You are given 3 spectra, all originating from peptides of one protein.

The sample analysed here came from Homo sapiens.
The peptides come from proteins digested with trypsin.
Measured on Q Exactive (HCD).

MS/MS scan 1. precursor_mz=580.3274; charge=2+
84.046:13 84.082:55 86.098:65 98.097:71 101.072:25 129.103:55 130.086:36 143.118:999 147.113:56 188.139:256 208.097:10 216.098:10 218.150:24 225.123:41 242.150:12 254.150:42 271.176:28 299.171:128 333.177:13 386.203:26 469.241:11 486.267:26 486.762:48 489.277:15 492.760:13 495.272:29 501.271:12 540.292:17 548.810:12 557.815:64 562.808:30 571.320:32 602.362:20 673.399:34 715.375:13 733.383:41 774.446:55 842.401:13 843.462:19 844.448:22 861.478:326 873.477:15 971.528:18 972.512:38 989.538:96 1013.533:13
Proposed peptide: [+57.0215]-IQSTALRGEK
ID confidence: high
Next best: none found
Matched peaks: 84.05 [immonium E-H2O]; 84.08 [immonium K-NH3]; 86.10 [immonium L/I]; 101.07 [immonium Q]; 129.10 [y1-H2O+]; 130.09 [y1-NH3+]; 143.12 [a1+]; 147.11 [y1+]; 216.10 [internal QS]; 271.18 [a2+]; 299.17 [b2+]; 333.18 [y3+]; 386.20 [b3+]; 469.24 [b4-H2O+]; 486.27 [y9-H2O++]; 486.76 [y9-NH3++]; 489.28 [y4+]; 495.27 [y9++]; 571.32 [p-H2O++]; 602.36 [y5+]; 673.40 [y6+]; 774.45 [y7+]; 843.46 [y8-H2O+]; 844.45 [y8-NH3+]; 861.48 [y8+]; 971.53 [y9-H2O+]; 972.51 [y9-NH3+]; 989.54 [y9+]; 1013.53 [b9+]

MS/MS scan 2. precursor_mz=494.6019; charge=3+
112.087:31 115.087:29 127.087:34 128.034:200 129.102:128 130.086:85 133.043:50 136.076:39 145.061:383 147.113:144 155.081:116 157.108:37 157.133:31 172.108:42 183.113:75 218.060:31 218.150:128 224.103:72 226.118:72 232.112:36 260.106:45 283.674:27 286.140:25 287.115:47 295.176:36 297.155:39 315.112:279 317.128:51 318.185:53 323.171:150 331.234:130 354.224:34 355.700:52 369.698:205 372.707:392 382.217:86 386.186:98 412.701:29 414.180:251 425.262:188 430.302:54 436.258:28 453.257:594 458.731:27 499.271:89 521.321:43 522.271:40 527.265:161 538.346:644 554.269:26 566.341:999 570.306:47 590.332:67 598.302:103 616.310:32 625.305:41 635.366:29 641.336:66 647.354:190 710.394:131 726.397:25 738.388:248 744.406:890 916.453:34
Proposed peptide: RPGAALD[+57.0215]PGC[+57.0215]VLAK
ID confidence: high
Next best: none found
Matched peaks: 112.09 [immonium R-NH3]; 127.09 [internal PG-CO]; 129.10 [y1-H2O+]; 130.09 [y1-NH3+]; 133.04 [immonium C(cam)]; 147.11 [y1+]; 155.08 [internal PG]; 218.06 [internal GC[+57.0215]]; 218.15 [y2+]; 226.12 [internal PGA]; 232.11 [internal C[+57.0215]V-CO]; 260.11 [internal C[+57.0215]V]; 283.67 [b6++]; 286.14 [internal LD[+57.0215]]; 297.16 [internal PGAA]; 315.11 [internal PGC[+57.0215]]; 317.13 [internal GC[+57.0215]V]; 331.23 [y3+]; 354.22 [a4+]; 369.70 [b7++]; 372.71 [y7++]; 382.22 [b4+]; 414.18 [internal PGC[+57.0215]V]; 425.26 [a5+]; 430.30 [y4+]; 453.26 [b5+]; 458.73 [y8++]; 527.27 [internal PGC[+57.0215]VL]; 538.35 [a6+]; 566.34 [b6+]; 590.33 [y5+]; 598.30 [internal PGC[+57.0215]VLA]; 647.35 [y6+]; 710.39 [a7+]; 738.39 [b7+]; 744.41 [y7+]; 916.45 [y8+]

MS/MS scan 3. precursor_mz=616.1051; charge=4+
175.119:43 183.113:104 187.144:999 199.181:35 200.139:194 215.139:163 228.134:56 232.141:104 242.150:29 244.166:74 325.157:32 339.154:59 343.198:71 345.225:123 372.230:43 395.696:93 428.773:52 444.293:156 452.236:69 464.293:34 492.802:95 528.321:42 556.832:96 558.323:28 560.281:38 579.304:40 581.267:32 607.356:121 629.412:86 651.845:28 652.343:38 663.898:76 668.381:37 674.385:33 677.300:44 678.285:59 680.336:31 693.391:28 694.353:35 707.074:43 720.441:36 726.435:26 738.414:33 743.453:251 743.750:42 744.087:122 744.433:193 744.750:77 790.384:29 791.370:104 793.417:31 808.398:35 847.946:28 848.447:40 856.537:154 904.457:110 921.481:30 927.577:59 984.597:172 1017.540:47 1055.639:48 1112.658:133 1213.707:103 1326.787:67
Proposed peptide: TIQVENSHLILTGAGALNK[+57.0215]VLGR
ID confidence: high
Next best: none found
Matched peaks: 175.12 [y1+]; 187.14 [a2+]; 200.14 [internal QV-CO]; 215.14 [b2+]; 228.13 [internal QV]; 232.14 [y2+]; 242.15 [internal IQ]; 343.20 [b3+]; 345.23 [y3+]; 372.23 [y6++]; 428.77 [y7++]; 444.29 [y4+]; 464.29 [y8++]; 492.80 [y9++]; 528.32 [y10++]; 556.83 [y11++]; 607.36 [y12++]; 629.41 [y5+]; 663.90 [y13++]; 707.07 [y20+++]; 720.44 [y14++]; 743.45 [y6+]; 744.09 [b21+++]; 856.54 [y7+]; 927.58 [y8+]; 984.60 [y9+]; 1055.64 [y10+]; 1112.66 [y11+]; 1213.71 [y12+]; 1326.79 [y13+]

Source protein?
Acetyl-CoA carboxylase 1 (ACACA, Q13085).